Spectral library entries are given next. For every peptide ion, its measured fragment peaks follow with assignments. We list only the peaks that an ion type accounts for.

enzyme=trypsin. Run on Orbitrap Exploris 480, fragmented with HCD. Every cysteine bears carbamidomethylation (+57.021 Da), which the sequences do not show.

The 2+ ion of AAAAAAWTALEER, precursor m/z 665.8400
```
904.45(100%) = y_7+,
975.49(90%) = y_8+,
214.12(77%) = b_3+,
1046.52(68%) = y_9+,
718.37(65%) = y_6+,
285.16(60%) = b_4+,
356.19(54%) = b_5+,
143.08(47%) = b_2+,
1117.56(27%) = y_10+,
617.32(22%) = y_5+,
175.12(22%) = y_1+,
257.16(20%) = a_4+,
328.20(19%) = a_5+,
427.23(17%) = b_6+,
115.09(17%) = a_2+,
546.29(13%) = y_4+,
1188.60(12%) = y_11+,
304.16(12%) = y_2+,
399.23(10%) = a_6+,
433.20(10%) = y_3+,
159.09(8%) = Imm-W,
701.35(7%) = y_6-NH3+
```
Reliability: 0.99

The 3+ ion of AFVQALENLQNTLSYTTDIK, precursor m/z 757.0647
```
827.41(100%) = y_7+,
219.11(79%) = b_2+,
940.50(47%) = y_8+,
191.12(45%) = a_2+,
1155.59(45%) = y_10+,
120.08(37%) = Imm-F,
101.07(37%) = Imm-Q,
740.39(33%) = y_6+,
228.13(31%) = int(VQ),
517.28(25%) = b_5+,
318.18(24%) = b_3+,
136.08(24%) = Imm-Y,
1041.54(24%) = y_9+,
147.11(22%) = y_1+,
260.20(21%) = y_2+,
986.54(21%) = b_9+,
577.32(20%) = y_5+,
873.45(17%) = b_8+,
1138.58(16%) = y_10-NH3+,
630.36(15%) = b_6+,
446.24(13%) = b_4+,
759.40(13%) = b_7+,
1283.65(13%) = y_11+,
1137.57(12%) = y_10-H2O+,
129.10(12%) = y_1-H2O+,
476.27(12%) = y_4+,
216.10(12%) = int(NT),
1266.62(11%) = y_11-NH3+,
357.18(11%) = int(LEN),
299.17(10%) = int(VQA),
242.15(9%) = int(LQ),
215.14(9%) = int(TL),
375.22(8%) = y_3+,
201.12(8%) = int(LS),
200.14(8%) = int(VQ-CO),
200.10(8%) = int(QA),
243.11(7%) = int(QN),
244.09(7%) = int(EN),
356.19(7%) = int(NLQ),
187.14(7%) = int(TL-CO),
856.42(7%) = b_8-NH3+,
102.05(7%) = Imm-E,
243.14(6%) = int(LE),
185.13(6%) = int(AL),
690.36(6%) = y_12-NH3++,
198.09(6%) = int(NT-H2O),
339.17(6%) = int(LEN-H2O),
969.50(6%) = b_9-NH3+,
188.10(6%) = int(NT-CO),
442.23(5%) = int(QALE),
1023.54(5%) = y_9-H2O+,
559.31(5%) = y_5-H2O+,
412.26(5%) = int(VQAL),
313.19(5%) = int(QAL),
130.09(5%) = y_1-NH3+,
428.21(5%) = int(ALEN),
811.40(5%) = y_14-H2O++
```
Reliability: 0.99